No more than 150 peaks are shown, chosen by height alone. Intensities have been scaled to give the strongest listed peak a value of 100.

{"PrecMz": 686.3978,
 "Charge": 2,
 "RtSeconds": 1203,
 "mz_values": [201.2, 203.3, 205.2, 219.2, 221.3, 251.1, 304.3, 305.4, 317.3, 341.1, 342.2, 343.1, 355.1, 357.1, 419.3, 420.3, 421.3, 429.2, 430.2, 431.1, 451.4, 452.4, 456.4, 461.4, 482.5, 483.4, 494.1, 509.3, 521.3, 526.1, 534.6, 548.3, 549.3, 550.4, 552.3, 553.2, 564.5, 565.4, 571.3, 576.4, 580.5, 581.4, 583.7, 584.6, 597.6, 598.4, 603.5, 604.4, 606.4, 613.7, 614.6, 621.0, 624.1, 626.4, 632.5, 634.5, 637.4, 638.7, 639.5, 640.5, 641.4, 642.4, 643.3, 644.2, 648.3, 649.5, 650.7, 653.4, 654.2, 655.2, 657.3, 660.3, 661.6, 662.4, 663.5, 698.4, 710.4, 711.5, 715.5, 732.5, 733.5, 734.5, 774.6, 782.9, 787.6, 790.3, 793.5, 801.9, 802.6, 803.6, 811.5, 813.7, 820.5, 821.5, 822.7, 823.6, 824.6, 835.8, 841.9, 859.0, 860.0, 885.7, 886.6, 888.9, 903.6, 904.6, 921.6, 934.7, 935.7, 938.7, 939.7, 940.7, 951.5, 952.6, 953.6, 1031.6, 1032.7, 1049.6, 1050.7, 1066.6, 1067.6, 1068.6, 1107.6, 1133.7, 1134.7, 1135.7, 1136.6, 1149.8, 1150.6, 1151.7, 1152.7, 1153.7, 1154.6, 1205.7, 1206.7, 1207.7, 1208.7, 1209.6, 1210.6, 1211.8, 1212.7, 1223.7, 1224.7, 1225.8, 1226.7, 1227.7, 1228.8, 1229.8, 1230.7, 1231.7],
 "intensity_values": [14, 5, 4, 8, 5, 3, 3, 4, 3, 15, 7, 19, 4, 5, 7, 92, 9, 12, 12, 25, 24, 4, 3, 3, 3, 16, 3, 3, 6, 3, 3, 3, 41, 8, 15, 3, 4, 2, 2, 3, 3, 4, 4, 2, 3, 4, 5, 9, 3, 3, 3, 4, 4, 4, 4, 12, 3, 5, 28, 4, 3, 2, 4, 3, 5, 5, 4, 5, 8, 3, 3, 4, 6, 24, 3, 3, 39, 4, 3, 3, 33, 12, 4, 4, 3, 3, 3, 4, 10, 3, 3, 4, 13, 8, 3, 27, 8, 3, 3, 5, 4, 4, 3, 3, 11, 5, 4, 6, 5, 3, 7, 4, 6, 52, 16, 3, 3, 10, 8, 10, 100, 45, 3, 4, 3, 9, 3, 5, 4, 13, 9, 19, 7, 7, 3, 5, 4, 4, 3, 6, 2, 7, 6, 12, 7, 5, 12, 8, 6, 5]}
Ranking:
#1 (+304.21)-DELASTK(+304.21) (prob. 99%)
Modifications: an iTRAQ 8-plex tag on the N-terminus and an iTRAQ 8-plex tag on K7
Monoisotopic mass: 1370.7867 Da
Matched intensity: 39%
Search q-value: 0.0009
Protein match: B-cell receptor-associated protein (Bcap31, A0A0G2JXK2)
Observed mass: 1370.781 Da
Order not fixed by the main ion series: none
Assigned peaks:
- y1, 451.4
- y2, 552.3
- y3, 639.5
- y4, 710.4
- y5, 823.6
- y6, 952.6
- b1, 420.3
- b2, 549.3
- b3, 662.4
- b4, 733.5
- b5, 820.5
- b6, 921.6
- b4-H2O, 715.5
- b6-H2O, 903.6
- a2, 521.3
- a3, 634.5
- b1 iso1, 421.3
- y1 iso1, 452.4
- b2 iso1, 550.4
- y2 iso1, 553.2
- y3 iso1, 640.5
- b3 iso1, 663.5
- y4 iso1, 711.5
- b4 iso1, 734.5
- b5 iso1, 821.5
- y5 iso1, 824.6
- b6-H2O iso1, 904.6
- y6 iso1, 953.6

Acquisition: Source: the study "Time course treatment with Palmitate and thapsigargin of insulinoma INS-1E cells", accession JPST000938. The material is from Rattus rattus. Experimental condition: material: INS-1E insulinoma cells; strain: INS-1E. Proteins were proteolysed with trypsin. Spectra were acquired by CID fragmentation; the instrument was LTQ Orbitrap Velos. MS2 resolution: low (0.5 m/z tolerance).